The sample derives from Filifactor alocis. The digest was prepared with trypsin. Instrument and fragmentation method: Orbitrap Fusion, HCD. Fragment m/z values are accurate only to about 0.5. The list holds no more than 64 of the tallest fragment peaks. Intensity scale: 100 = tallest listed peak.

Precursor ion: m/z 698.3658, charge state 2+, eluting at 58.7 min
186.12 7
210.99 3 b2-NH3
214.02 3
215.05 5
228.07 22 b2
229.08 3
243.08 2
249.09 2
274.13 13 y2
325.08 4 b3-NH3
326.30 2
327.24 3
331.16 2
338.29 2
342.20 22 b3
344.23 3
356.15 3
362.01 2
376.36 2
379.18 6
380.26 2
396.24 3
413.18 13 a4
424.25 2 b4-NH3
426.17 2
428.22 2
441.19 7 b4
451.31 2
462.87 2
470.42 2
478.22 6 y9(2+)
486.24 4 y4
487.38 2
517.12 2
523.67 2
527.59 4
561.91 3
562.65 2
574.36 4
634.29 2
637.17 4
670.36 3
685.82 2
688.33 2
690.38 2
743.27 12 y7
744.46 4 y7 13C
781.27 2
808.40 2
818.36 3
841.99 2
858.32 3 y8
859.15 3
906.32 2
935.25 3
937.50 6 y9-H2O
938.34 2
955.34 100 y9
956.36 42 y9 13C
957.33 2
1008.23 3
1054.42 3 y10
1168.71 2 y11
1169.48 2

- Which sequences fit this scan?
  LNNVPDGSIPDVR (almost certain, 99%)

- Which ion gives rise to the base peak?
  The m/z 955.34 peak is y9, meaning the last 9 residues (PDGSIPDVR), charge 1+.

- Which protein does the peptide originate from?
  SLH domain-containing protein (HMPREF0389_00223, D6GRL7), residues 150 to 162.